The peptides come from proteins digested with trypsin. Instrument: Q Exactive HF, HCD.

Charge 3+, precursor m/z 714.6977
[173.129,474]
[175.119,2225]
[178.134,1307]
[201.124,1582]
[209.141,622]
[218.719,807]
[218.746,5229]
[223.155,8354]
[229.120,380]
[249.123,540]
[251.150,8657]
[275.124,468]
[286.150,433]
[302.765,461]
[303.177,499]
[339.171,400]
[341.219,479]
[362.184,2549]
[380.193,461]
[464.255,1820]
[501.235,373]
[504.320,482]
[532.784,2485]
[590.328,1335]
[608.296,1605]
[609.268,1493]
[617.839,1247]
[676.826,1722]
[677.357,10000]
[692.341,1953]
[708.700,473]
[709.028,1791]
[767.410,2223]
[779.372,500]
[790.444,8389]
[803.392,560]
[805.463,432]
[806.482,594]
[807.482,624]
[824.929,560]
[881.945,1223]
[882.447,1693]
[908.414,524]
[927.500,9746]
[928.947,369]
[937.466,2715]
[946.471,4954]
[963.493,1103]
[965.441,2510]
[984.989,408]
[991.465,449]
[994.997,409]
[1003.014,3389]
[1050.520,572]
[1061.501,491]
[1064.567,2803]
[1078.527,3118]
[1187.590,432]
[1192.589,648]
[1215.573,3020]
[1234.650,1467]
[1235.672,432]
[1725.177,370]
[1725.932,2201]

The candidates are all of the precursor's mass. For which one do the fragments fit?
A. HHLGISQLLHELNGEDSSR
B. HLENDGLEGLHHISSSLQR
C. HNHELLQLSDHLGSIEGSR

HLENDGLEGLHHISSSLQR, listed as B.

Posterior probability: 0.99
Matched peaks:
173.129	int(IS-CO)
175.119	y1
201.124	int(IS)
223.155	a2
251.150	b2
275.124	int(HH)
286.150	y2-NH3
303.177	y2
362.184	b3-H2O
380.193	b3
464.255	y8^2
532.784	y9^2
590.328	y5
608.296	b11^2
609.268	b5
617.839	y11^2
676.826	b12^2
677.357	y6
708.700	prec-H2O^3
709.028	prec-NH3^3
767.410	y14^2
779.372	b7
790.444	y7
824.929	y15^2
881.945	y16^2
882.447	y16^2 13C
908.414	b8
927.500	y8
937.466	y17-H2O^2
946.471	y17^2
965.441	b9
1003.014	y18^2
1050.520	a10
1061.501	b10-NH3
1064.567	y9
1078.527	b10
1187.590	a11
1215.573	b11
1234.650	y11